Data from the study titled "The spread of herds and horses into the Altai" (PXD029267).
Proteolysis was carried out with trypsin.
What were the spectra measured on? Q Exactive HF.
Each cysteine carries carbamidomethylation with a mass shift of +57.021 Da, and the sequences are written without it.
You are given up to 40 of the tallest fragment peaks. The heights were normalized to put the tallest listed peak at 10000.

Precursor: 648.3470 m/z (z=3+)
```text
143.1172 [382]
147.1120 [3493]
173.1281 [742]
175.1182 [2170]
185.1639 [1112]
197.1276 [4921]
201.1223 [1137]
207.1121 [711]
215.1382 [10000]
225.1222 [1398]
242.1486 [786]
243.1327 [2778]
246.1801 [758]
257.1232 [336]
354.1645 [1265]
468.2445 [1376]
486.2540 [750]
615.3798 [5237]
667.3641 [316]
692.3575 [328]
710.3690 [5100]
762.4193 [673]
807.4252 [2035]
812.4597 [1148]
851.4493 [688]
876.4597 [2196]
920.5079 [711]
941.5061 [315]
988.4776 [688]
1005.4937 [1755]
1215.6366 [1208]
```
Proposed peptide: EIELKDPIENM(+15.99)GAQLVK
Assignment confidence: 0.99
Lower-ranked matches: none
Modified residues: oxidation on M11
Chemical formula: C84H143N21O29S
Intensity explained: 75%
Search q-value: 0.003
Precursor neutral mass: 1942.019 Da
Residues the ladder does not order: E1-I2, E3-D6, P7-I8, G12-L15
Fragment matches: 215.1382 -> a2, 615.3798 -> y6, 710.3690 -> b6-18, 147.1120 -> y1, 243.1327 -> b2, 876.4597 -> y8, 807.4252 -> b7-18, 1005.4937 -> y9, 225.1222 -> b2-18, 354.1645 -> b3-18, 1215.6366 -> y11, 812.4597 -> y8-64, 242.1486 -> int QL, 246.1801 -> y2, 486.2540 -> int ELKD, 920.5079 -> b8-18, 988.4776 -> y9-17, 762.4193 -> y7, 257.1232 -> int GAQ, 941.5061 -> y9-64